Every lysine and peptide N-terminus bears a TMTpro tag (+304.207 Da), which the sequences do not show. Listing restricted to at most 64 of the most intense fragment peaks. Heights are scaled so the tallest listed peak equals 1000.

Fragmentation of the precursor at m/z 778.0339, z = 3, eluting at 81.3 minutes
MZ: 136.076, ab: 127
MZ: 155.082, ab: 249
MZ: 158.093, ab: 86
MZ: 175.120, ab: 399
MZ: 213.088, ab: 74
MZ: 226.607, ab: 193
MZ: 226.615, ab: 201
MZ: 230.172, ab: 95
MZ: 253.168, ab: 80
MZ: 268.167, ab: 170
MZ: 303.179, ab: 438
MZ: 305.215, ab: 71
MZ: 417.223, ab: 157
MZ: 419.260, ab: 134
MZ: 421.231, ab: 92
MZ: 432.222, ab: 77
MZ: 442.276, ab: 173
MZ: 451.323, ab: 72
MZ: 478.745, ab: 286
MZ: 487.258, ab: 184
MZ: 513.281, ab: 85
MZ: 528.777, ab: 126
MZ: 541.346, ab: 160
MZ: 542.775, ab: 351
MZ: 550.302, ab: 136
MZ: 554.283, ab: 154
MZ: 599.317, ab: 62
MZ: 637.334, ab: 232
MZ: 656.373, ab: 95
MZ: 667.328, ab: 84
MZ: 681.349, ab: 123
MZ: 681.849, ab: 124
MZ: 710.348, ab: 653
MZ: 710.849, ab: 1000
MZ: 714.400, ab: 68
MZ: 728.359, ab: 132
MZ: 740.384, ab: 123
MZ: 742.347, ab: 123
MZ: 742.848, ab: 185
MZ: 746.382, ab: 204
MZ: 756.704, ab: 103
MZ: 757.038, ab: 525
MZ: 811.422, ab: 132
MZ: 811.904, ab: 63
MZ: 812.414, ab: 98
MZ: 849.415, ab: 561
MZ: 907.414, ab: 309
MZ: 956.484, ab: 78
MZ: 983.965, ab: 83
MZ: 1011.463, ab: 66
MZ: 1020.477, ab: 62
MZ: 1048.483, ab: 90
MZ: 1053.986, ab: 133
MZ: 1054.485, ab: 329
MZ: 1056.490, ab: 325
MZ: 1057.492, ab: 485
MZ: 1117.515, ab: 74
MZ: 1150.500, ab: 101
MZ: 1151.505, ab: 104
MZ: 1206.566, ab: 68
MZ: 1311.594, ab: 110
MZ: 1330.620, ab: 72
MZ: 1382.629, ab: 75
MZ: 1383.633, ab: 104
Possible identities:
#1 NMSPDLRQDFNM(ox)MEQR [55%]
#2 NMSPDLRQDFNMM(ox)EQR [45%]
Measured neutral mass: 2331.080 Da
Labelled peaks (top candidate):
| m/z | ion |
|---|---|
| 158.093 | y1-NH3 |
| 175.120 | y1 |
| 303.179 | y2 |
| 305.215 | intact tag |
| 419.260 | b1 |
| 432.222 | y3 |
| 513.281 | int(DLRQ) |
| 550.302 | b2 |
| 637.334 | b3 |
| 681.349 | b9^2+ |
| 681.849 | b9^2+ isotope |
| 710.348 | y11-CH4SO^2+ |
| 710.849 | y11-CH4SO^2+ isotope |
| 742.347 | y11^2+ |
| 742.848 | y11^2+ isotope |
| 756.704 | parent-CH4SO^3+ |
| 811.904 | b11^2+ |
| 849.415 | b5 |
| 907.414 | y7-CH4SO |
| 1150.500 | y9-CH4SO |
| 1151.505 | y9-CH4SO isotope |

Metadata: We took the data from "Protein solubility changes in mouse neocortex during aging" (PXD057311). Source organism: Mus musculus. Experimental condition: run type: fraction series; material: neocortex; fraction: basic pH fraction 64. For digestion, trypsin was used. Measured on Orbitrap Exploris 480 (HCD).